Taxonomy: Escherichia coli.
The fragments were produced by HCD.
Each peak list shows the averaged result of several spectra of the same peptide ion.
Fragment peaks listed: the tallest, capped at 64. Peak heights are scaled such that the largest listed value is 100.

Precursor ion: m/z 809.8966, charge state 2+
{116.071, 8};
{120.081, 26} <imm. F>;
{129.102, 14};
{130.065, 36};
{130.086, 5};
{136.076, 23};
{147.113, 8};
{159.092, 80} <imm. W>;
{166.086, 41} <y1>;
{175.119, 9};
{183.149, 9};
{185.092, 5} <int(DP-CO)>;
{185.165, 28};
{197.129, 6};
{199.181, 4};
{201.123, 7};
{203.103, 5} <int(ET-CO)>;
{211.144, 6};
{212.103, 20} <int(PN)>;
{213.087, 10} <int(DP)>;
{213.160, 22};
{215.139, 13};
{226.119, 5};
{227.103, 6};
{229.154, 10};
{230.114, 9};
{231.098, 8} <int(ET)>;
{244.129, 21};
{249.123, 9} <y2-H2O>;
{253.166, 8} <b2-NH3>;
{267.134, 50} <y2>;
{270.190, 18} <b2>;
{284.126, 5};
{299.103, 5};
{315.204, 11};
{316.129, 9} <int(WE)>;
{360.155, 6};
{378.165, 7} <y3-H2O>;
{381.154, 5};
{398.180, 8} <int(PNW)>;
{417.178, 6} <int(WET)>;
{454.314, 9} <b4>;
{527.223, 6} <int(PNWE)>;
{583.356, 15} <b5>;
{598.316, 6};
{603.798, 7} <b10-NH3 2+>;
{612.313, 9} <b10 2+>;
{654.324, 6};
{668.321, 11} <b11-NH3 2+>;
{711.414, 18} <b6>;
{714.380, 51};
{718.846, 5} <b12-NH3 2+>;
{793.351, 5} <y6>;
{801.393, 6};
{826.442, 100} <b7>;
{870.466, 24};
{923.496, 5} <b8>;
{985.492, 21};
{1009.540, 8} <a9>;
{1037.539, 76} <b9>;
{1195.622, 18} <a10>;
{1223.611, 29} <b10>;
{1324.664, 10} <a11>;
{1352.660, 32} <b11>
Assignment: LRIAEQDPNWETF, 99%
Chemical formula: C73H107N19O23
Share of listed intensity explained: 63%
Bonds covered: 10 of 12
Residues whose order the peaks leave open: L1-R2, I3-A4